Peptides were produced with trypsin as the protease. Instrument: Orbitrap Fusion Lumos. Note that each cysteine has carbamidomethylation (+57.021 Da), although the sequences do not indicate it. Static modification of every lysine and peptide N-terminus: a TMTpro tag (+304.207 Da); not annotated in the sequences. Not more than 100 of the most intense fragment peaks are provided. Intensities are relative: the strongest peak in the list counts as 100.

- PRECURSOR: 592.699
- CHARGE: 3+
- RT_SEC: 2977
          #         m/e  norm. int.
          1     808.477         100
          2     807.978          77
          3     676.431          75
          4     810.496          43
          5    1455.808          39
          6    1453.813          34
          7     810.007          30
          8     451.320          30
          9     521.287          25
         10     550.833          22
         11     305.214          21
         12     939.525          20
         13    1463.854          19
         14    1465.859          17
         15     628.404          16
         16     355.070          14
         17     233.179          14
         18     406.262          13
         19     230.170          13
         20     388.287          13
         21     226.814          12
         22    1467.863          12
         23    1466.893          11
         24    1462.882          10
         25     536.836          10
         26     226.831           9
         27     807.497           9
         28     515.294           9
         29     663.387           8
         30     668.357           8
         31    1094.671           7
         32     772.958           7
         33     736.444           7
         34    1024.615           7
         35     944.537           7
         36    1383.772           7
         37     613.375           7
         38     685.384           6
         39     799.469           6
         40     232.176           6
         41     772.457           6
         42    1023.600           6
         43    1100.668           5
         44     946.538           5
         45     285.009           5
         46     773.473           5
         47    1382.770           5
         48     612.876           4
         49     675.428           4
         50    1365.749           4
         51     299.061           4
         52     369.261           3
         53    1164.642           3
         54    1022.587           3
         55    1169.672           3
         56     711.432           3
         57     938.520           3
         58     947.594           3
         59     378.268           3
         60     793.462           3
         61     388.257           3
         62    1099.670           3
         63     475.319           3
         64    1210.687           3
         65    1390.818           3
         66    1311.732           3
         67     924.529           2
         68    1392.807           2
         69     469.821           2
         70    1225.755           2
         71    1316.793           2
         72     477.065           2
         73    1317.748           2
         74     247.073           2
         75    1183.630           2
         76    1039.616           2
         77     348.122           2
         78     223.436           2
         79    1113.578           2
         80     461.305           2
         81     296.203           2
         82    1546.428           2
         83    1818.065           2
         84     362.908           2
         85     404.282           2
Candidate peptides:
1. TDFKPQK - strong
PTMs: only the fixed ones
Monoisotopic mass: 1775.0763 Da
Intensity explained: 24%
Cleavages seen: 5 of 6
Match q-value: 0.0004
Neutral mass: 1775.075 Da
Matched peaks: 676.431: y3+ | 451.320: y1+ | 521.287: b2+ | 550.833: b4++ | 305.214: cleaved tag | 628.404: y5++ | 406.262: b1+ | 663.387: b6++ | 668.357: b3+ | 1100.668: b4+ | 378.268: a1+